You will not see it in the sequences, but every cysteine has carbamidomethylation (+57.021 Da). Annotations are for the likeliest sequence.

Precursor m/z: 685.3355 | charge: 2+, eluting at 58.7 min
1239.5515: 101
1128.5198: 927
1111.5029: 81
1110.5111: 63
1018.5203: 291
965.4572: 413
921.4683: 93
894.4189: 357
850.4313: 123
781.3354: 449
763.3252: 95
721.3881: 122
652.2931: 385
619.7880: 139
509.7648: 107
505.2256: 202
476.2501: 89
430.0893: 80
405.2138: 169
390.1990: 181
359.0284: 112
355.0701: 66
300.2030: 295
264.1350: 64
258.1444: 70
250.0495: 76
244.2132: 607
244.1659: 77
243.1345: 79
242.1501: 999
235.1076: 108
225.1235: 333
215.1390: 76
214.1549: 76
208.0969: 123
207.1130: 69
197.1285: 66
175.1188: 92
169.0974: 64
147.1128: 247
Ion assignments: 147.11 = y1 +K | 390.20 = y3 +NE | 505.23 = y4 +D | 652.29 = y5 +F | 781.34 = y6 +E | 894.42 = y7 +I | 965.46 = y8 +A | 1128.52 = y9 +Y | 242.15 = b2 +IQ | 405.21 = b3 +Y | 476.25 = b4 +A | 258.14 = y2-H2O | 763.33 = y6-H2O | 1110.51 = y9-H2O | 1111.50 = y9-NH3 | 1239.55 = y10-NH3 | 619.79 = y10-H2O²⁺ | 225.12 = b2-NH3 | 214.15 = a2 | 207.11 = YA-CO internal | 215.14 = IE-CO internal | 235.11 = YA internal | 243.13 = IE internal
Putative IDs:
1. IQYAIEFDNEK: almost certain
Elemental formula: C62H92N14O21
Calculated monoisotopic mass: 1368.6561 Da
Precursor mass error: +0.2 ppm
From protein: Uncharacterized protein (EHI_023330, C4LUP4)

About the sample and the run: Sample organism: Entamoeba histolytica HM-1:IMSS. Digestion was done with trypsin. Measured on Orbitrap Fusion Lumos.